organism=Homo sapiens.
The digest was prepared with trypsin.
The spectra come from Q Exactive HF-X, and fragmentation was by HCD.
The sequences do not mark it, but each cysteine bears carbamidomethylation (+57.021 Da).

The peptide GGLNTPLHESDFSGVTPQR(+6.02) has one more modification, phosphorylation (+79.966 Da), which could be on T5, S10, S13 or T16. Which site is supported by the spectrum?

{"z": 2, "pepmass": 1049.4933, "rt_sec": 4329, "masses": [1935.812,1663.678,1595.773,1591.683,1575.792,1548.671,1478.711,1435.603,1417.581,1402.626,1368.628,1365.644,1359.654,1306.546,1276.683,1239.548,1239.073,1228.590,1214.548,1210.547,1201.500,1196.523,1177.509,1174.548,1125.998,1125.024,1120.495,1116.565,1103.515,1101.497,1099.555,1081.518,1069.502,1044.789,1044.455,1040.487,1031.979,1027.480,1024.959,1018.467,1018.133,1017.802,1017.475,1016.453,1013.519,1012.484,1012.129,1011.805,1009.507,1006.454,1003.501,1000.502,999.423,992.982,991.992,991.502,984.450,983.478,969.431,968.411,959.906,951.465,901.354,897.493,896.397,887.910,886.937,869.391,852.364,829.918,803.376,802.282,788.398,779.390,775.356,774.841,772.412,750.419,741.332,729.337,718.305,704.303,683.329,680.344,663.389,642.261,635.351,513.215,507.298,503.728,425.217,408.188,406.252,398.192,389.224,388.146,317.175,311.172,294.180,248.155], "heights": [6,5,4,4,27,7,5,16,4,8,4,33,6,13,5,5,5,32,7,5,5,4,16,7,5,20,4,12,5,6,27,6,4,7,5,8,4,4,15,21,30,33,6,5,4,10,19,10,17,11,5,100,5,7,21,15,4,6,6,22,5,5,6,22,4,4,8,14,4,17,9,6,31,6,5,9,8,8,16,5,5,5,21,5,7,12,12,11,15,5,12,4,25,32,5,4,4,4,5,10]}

Supporting ion data: y14++ at 788.398, y11 at 1228.590 and y12 at 1365.644. Fit: T5, not S10. The assignment to T5 agrees with y14++ at 788.398, y11 at 1228.590 and y12 at 1365.644, while the assignment to S13 does not. Judged by y14++ at 788.398, y11 at 1228.590 and y12 at 1365.644, the fit is to T5 and not to T16. The modification is placed on T5, which gives GGLNT(+79.97)PLHESDFSGVTPQR(+6.02).

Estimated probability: 0.99
Assignments: y3-NH3 at 389.22, y3 at 406.25, b5-H3PO4 at 425.22, y4 at 507.30, b7-H3PO4 at 635.35, y6 at 663.39, y12++ at 683.33, b13++ at 718.31, y7 at 750.42, b8-H3PO4 at 772.41, y14-H2O++ at 779.39, y14++ at 788.40, y15-H3PO4++ at 829.92, b8-H2O at 852.36, y16-H3PO4++ at 886.94, y8 at 897.49, y17-H2O++ at 983.48, b9 at 999.42, precursor-H3PO4++ at 1000.50, precursor-H2O++ at 1040.49, y10 at 1099.56, b11-H3PO4 at 1103.52, b11 at 1201.50, y11 at 1228.59, y12 at 1365.64, b13-H2O at 1417.58, b13 at 1435.60, y14 at 1575.79, b15 at 1591.68